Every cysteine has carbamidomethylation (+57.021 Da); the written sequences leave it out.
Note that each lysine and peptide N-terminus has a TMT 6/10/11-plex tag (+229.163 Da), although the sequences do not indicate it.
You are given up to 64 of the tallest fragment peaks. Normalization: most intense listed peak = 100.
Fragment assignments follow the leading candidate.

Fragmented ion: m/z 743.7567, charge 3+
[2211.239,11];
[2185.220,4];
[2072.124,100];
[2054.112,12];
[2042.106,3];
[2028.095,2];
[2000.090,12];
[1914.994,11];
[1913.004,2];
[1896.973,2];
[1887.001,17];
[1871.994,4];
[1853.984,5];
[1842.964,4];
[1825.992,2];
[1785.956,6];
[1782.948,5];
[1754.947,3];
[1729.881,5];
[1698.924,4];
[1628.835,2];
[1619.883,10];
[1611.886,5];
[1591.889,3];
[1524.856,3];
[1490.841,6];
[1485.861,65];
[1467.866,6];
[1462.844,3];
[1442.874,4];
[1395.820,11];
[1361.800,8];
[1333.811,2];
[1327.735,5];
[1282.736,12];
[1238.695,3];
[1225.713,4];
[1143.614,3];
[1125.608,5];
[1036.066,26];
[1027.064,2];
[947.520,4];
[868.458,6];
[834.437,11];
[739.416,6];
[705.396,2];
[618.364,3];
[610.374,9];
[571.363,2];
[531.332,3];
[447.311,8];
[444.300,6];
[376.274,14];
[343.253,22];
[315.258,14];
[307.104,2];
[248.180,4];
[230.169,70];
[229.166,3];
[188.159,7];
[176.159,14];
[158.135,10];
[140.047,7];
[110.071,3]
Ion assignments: 230.169 -> whole tag | 343.253 -> b1 | 1887.001 -> y13 | 315.258 -> a1 | 376.274 -> y1 | 1282.736 -> y7 | 1395.820 -> y8 | 834.437 -> b6 | 1619.883 -> b11 | 610.374 -> y3 | 447.311 -> y2 | 1361.800 -> b9 | 868.458 -> y5 | 739.416 -> y4 | 444.300 -> b2 | 1785.956 -> y12 | 1490.841 -> b10 | 1853.984 -> b13 | 1611.886 -> y10 | 1782.948 -> b12 | 947.520 -> b7 | 1225.713 -> y6 | 1698.924 -> y11 | 618.364 -> b4 | 531.332 -> b3 | 1524.856 -> y9 | 1754.947 -> a12 | 1591.889 -> a11 | 1462.844 -> a10 | 705.396 -> b5 | 1825.992 -> a13 | 1333.811 -> a9
Top candidate: LTSSSEIGKEEYAK
Chance of being right: 99%
Mods: only the fixed ones
Molecular formula: C90[13C]12H168N19[15N]3O32
Calculated mass: 2228.2509 Da
Precursor mass error: -1.2 ppm
Explained intensity: 45%
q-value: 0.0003
Residues whose order the peaks leave open: none

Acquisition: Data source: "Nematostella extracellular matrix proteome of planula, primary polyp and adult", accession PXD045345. The sample material stems from Nematostella vectensis. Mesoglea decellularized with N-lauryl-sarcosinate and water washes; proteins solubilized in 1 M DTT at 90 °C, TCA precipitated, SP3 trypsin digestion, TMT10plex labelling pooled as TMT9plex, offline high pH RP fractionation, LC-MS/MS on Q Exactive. The sample was digested using trypsin. Mass spectrometer: Q Exactive.